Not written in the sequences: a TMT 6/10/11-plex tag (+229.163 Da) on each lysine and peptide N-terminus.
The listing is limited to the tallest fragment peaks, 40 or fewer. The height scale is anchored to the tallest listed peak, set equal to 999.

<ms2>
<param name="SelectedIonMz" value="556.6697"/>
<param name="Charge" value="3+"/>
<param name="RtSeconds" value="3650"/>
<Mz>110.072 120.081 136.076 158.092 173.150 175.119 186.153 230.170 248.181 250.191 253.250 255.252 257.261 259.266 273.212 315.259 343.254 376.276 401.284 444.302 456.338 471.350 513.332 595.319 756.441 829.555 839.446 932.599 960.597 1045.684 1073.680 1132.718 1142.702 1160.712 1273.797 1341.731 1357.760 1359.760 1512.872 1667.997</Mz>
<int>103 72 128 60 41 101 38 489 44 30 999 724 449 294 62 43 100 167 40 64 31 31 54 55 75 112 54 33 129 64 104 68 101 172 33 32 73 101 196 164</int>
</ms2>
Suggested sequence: LKEMLSLYGR, 99%
Elemental formula: C70[13C]8H132N16[15N]2O19S | Calculated mass: 1666.9846 Da | Precursor error: +1.6 ppm | Matched intensity: 35% | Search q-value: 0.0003 | Source protein: 4-alpha-glucanotransferase (KIW84_052095, A0A9D5ABI3) | Residues: 562-571
Identified fragments: 175.119 = y1; 595.319 = y5; 839.446 = y7; 343.254 = b1; 829.555 = b3; 960.597 = b4; 1073.680 = b5; 1160.712 = b6; 1273.797 = b7; 158.092 = y1-NH3; 1142.702 = b6-H2O; 315.259 = a1; 932.599 = a4; 1045.684 = a5; 1132.718 = a6; 1667.997 = prec; 136.076 = Imm-Y; 230.170 = whole tag

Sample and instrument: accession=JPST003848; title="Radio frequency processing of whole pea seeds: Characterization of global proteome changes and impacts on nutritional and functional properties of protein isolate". The material is from Lathyrus oleraceus subsp. oleraceus. Conditions of this sample: material: seed protein isolate. Digest: trypsin. Mass spectrometer: Q Exactive.